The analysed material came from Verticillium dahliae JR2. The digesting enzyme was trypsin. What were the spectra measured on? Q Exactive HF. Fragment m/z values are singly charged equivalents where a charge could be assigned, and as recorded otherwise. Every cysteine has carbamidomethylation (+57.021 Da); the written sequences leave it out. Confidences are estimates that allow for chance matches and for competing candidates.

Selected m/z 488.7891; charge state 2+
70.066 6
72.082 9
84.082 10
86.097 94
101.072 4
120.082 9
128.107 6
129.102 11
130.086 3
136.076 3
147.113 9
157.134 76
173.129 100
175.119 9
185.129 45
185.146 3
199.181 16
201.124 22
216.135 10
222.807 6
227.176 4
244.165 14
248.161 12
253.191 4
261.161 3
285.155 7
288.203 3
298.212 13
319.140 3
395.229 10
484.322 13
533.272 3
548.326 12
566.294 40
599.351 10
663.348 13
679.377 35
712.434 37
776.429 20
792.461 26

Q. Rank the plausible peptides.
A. ALLLGNFTK - 90%

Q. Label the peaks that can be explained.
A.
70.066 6 unknown
72.082 9 unknown
84.082 10 immonium K-NH3
86.097 94 immonium L/I
101.072 4 unknown
120.082 9 immonium F
128.107 6 unknown
129.102 11 y1-H2O
130.086 3 y1-NH3
136.076 3 unknown
147.113 9 y1
157.134 76 a2
173.129 100 unknown
175.119 9 unknown
185.129 45 b2
185.146 3 unknown
199.181 16 int. LL-CO
201.124 22 unknown
216.135 10 unknown
222.807 6 unknown
227.176 4 int. LL
244.165 14 unknown
248.161 12 y2
253.191 4 unknown
261.161 3 unknown
285.155 7 int. LGN
288.203 3 unknown
298.212 13 b3
319.140 3 int. GNF
395.229 10 y3
484.322 13 unknown
533.272 3 unknown
548.326 12 unknown
566.294 40 y5
599.351 10 unknown
663.348 13 unknown
679.377 35 y6
712.434 37 unknown
776.429 20 unknown
792.461 26 y7